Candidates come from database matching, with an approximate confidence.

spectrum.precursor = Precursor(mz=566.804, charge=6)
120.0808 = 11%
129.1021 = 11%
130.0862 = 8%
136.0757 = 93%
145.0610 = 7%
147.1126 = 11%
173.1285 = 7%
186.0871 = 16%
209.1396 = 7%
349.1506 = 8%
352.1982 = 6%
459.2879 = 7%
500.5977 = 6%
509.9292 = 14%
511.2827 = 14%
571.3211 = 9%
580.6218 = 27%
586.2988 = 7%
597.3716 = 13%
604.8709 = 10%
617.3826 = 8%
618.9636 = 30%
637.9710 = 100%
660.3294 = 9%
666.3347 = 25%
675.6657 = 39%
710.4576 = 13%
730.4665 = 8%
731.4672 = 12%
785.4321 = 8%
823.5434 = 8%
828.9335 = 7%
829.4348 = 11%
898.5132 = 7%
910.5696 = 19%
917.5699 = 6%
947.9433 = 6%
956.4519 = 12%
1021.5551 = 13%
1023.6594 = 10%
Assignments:
y1 +K: 147.1126
y5: 597.3716
y6 +L: 710.4576
y7 +L: 823.5434
y8 +S: 910.5696
y9 +L: 1023.6594
y11++ +GQ: 604.8709
b12+++: 509.9292
b14+++ +PD: 580.6218
b15+++ +D: 618.9636
b16++ +G: 956.4519
b16+++: 637.9710
b17+++ +L: 675.6657
y1-H2O: 129.1021
y1-NH3: 130.0862
b16-NH3++: 947.9433
internal-GQ: 186.0871
internal-YGQ: 349.1506
internal-LTH: 352.1982
imm Y: 136.0757
Peptide: REIIERRTEPC(cam)SPDDGLYGQLSLLTHLVK, strong, 90%
Elemental formula: C147H243N43O47S
Cleavages seen: 12 of 28
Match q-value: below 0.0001
From protein: ubiquitinyl hydrolase 1 (LOC113498786, A0A7E5W283)
Protein's organism: Trichoplusia ni
Order taken from the database: R1-S12, P13-D14, G19-Q20, T25-V28

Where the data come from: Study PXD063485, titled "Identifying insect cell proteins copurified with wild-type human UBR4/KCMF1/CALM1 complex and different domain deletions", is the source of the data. Sample organism: Trichoplusia ni. Conditions of this sample: strain: High Five cells; material: purified recombinant human UBR4/KCMF1/CALM1 complex with copurified insect proteins; extract: HisTrap affinity and size-exclusion purification. Proteins were subjected to digestion with trypsin. The peptide ions were fragmented by HCD; the mass spectrometer was Orbitrap Exploris 480.